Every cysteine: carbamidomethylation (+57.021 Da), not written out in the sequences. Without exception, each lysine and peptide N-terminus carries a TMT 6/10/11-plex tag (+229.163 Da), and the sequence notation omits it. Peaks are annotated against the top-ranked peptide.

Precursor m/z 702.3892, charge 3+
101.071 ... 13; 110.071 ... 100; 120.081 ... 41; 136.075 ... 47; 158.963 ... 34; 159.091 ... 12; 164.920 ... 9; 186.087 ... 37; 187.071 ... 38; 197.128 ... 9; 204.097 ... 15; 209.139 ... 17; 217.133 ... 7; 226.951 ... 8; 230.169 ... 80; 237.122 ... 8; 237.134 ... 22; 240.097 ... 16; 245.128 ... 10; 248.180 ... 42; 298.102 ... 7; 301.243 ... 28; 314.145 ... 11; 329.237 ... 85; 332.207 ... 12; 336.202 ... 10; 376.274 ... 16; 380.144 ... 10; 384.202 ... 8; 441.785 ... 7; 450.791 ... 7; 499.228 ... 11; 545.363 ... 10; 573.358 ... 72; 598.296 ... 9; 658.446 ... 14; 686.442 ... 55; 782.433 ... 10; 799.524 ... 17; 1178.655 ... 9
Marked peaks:
ion	m/z
Q immonium	101.071
H immonium	110.071
F immonium	120.081
Y immonium	136.075
y2-H2O	186.087
y2-NH3	187.071
y2	204.097
int. VH-CO	209.139
int. PF-CO	217.133
intact tag	230.169
int. VH	237.134
int. PF	245.128
a1	301.243
y3-H2O	314.145
b1	329.237
int. VHV	336.202
int. TYD	380.144
int. FVH	384.202
int. DFVH	499.228
a3	545.363
b3	573.358
a4	658.446
b4	686.442
b5	799.524
b8	1178.655
Assignment: VPFILTYDFVHVIQQG, probable, 90%
Modified residues: only the fixed ones
Theoretical neutral mass: 2104.1560 Da
Error: -4.9 ppm
Explained intensity: 79%
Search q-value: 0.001
Neutral mass: 2104.146 Da
Peptide ends: one end was not made by the enzyme
Stretches of unproven order: P2-F3, T6-D8, F9-Q14, Q15-G16

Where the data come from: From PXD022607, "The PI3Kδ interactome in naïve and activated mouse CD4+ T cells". The biological material was derived from Mus musculus. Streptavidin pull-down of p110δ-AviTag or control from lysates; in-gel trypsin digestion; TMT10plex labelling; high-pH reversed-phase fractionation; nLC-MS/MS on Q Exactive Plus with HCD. The sample: material: CD4+ T cell blasts; extract: streptavidin affinity purification; mixed: p110δ-AviTag vs control pull-down, unstimulated vs TCR-stimulated. The proteins underwent trypsin digestion. Measured on Q Exactive Plus (HCD).